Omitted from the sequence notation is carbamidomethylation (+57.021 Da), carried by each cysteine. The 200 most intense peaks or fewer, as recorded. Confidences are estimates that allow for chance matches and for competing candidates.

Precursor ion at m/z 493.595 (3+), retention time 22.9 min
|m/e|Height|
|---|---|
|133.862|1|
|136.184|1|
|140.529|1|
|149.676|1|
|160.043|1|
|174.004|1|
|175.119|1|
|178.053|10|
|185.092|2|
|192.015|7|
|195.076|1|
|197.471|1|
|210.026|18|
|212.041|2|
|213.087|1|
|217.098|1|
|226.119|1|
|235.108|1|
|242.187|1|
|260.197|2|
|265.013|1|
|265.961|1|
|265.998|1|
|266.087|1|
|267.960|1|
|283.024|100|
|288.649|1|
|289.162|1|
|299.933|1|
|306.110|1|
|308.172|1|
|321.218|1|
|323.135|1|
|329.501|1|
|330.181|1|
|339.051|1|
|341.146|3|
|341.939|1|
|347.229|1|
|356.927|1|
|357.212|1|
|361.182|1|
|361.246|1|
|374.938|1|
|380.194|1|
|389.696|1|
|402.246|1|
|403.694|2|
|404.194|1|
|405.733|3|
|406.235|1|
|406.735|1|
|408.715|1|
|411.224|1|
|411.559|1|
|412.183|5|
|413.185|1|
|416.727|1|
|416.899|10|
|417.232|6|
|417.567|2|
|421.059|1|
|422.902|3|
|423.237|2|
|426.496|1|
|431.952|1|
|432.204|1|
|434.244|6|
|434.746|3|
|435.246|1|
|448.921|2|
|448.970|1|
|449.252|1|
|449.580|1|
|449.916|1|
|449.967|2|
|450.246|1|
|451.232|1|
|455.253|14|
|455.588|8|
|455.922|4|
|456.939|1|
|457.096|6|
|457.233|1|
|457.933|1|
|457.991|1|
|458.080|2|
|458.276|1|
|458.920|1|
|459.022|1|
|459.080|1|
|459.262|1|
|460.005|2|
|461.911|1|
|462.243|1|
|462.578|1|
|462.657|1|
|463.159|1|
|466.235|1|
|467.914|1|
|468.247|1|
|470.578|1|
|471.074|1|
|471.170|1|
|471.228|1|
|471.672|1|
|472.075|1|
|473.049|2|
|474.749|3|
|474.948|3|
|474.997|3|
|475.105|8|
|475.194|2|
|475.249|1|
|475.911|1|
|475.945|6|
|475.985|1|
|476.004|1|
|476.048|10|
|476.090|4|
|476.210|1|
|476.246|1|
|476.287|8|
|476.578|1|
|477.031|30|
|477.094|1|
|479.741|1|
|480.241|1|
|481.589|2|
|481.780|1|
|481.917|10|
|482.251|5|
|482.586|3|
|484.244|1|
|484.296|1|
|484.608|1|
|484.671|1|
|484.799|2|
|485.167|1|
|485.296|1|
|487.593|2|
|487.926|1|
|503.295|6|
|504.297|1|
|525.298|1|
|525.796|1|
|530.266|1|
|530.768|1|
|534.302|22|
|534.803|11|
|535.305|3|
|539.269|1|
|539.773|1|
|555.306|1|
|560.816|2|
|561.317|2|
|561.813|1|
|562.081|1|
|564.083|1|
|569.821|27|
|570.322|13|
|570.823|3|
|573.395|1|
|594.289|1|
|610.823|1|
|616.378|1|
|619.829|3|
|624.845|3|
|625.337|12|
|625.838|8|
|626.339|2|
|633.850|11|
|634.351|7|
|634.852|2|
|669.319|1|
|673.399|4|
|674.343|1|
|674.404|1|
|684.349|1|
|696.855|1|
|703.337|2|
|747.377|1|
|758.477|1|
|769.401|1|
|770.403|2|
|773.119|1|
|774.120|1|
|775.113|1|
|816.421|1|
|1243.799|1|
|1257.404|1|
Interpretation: DPQASIGHGITINR
Probability: 99%
Chemical formula: C62H103N21O21
Matched intensity: 38%
Peak labels: 569.82 y11^2, 534.30 y10^2, 455.25 y13^3, 570.32 y11^2 iso1, 625.34 y12-NH3^2, 534.80 y10^2 iso1, 633.85 y12^2, 455.59 y13^3 iso1, 625.84 y12-NH3^2 iso1, 634.35 y12^2 iso1, 434.24 y8^2, 503.30 y4, 412.18 b4, 673.40 y6, 455.92 y13^3 iso2, 422.90 y12^3, 570.82 y11^2 iso2, 434.75 y8^2 iso1, 405.73 y7^2, 624.85 y12-H2O^2, 535.31 y10^2 iso2, 341.15 b3, 626.34 y12-NH3^2 iso2, 560.82 y11-H2O^2, 403.69 b8^2, 185.09 a2, 634.85 y12^2 iso2, 423.24 y12^3 iso1, 487.59 parent-H2O^3, 561.32 y11-H2O^2 iso1, 213.09 b2, 674.40 y6 iso1, 432.20 b9^2, 594.29 b6-H2O, 481.78 y9-H2O^2, 525.30 y10-H2O^2, 504.30 y4 iso1, 402.25 y3, 487.93 parent-H2O^3 iso1, 479.74 b10-H2O^2, 406.24 y7^2 iso1, 616.38 y5, 669.32 b7, 323.14 b3-H2O, 195.08 b2-H2O, 480.24 b10-H2O^2 iso1, 413.19 b4 iso1, 539.77 b11^2 iso1, 539.27 b11^2, 525.80 y10-H2O^2 iso1, 561.81 y11-H2O^2 iso2, 530.77 b11-H2O^2 iso1, 404.19 b8^2 iso1, 308.17 int. IGH, 406.74 y7^2 iso2, 435.25 y8^2 iso2, 530.27 b11-H2O^2, 175.12 y1, 289.16 y2

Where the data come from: The sample is from Staphylococcus aureus. Sample conditions: strain: USA300 JE2; material: cells; medium: tryptic soy agar with 100 mM MgCl2; time: 24 h growth; extract: streptavidin enrichment of probe-labelled proteins. Proteins were proteolysed with trypsin. The instrument was LTQ Orbitrap, and the fragmentation method was CID.